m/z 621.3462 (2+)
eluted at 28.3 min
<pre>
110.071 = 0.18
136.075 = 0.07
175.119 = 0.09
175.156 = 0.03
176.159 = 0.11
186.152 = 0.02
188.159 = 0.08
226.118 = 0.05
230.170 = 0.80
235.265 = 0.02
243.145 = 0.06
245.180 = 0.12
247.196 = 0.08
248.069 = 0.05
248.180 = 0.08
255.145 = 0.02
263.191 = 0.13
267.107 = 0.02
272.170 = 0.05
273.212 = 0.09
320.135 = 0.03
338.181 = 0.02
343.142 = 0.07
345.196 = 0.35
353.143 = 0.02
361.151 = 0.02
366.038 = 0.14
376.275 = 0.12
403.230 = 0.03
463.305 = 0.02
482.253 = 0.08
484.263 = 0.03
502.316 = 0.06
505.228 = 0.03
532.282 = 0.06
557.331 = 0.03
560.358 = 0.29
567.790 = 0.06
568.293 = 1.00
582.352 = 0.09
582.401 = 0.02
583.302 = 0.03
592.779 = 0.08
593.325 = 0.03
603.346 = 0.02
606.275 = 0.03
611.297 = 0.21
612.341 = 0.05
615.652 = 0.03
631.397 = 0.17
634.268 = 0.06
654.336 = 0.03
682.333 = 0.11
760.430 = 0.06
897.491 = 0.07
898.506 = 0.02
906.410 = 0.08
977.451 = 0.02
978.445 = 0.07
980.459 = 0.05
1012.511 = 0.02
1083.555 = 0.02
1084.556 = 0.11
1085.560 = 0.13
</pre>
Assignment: [TMT6plex]-DHEAPSK[TMT6plex]
Match confidence: confident
Other candidates: none close
Chemical formula: C48[13C]8H90N12[15N]2O17 | Calculated mass: 1240.6817 Da | Error: -3.1 ppm | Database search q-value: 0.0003 | Protein: Cell growth-regulating nucleolar protein (Lyar, Q08288)
Identified fragments:
376.275	y1+
463.305	y2+
560.358	y3+
631.397	y4+
760.430	y5+
897.491	y6+
345.196	b1+
482.253	b2+
611.297	b3+
682.333	b4+
583.302	a3+
654.336	a4+
612.341	parent-H2O++
110.071	immonium H
230.170	whole tag

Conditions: Organism: Mus musculus. Sample conditions: material: CD4+ T cell blasts; extract: streptavidin affinity purification; mixed: p110δ-AviTag vs control pull-down, unstimulated vs TCR-stimulated. Digested with trypsin. Fragment spectra were generated by HCD and measured on Q Exactive Plus.